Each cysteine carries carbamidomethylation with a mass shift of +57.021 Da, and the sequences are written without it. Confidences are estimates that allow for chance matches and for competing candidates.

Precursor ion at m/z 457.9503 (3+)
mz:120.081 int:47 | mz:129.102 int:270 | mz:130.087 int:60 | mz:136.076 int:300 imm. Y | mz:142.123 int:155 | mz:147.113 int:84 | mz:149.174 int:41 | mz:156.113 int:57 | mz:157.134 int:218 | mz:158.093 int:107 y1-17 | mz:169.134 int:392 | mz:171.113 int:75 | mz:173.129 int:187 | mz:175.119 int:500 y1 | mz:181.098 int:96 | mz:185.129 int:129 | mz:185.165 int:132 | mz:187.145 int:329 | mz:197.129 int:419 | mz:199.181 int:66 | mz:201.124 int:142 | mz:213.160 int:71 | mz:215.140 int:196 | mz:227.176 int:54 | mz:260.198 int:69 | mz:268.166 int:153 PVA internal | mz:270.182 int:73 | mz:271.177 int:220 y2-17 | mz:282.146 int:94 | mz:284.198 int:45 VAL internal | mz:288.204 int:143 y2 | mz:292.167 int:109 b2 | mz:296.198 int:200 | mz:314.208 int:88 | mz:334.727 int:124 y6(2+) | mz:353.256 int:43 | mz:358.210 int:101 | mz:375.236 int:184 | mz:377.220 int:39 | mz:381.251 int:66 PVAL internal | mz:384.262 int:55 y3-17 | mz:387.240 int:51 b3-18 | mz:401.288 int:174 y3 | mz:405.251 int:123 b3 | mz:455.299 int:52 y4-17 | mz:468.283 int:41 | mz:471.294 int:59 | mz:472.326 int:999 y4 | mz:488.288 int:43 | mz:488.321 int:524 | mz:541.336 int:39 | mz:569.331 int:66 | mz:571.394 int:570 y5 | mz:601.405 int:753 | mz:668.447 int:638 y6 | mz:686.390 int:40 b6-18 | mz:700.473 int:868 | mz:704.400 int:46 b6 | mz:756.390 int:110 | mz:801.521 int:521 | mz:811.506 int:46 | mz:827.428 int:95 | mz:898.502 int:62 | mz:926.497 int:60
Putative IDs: {"YKLPTTPVALLR": "near certain"}
Modified residues: none | Precursor error: +0.4 ppm | Matched intensity: 38% | Species: Fusobacterium nucleatum | Order not fixed by the main ion series: Y1-K2, P4-T6
Probably co-isolated: ITVIISLR, charge 2, m/z 457.81; its peaks: 215.140: b2, 314.208: b3, 375.236: y3, 488.321: y4, 601.405: y5, 700.473: y6, 801.521: y7

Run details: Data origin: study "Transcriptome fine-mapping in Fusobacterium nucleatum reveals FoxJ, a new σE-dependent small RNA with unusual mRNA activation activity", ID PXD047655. The origin of the sample is Fusobacterium nucleatum subsp. nucleatum ATCC 23726. Recorded for this sample: strain: ATCC 23726; material: cells; genome: NZ_CP028109.1. The proteins had been digested by trypsin. Instrument: Orbitrap Fusion; fragmentation: HCD.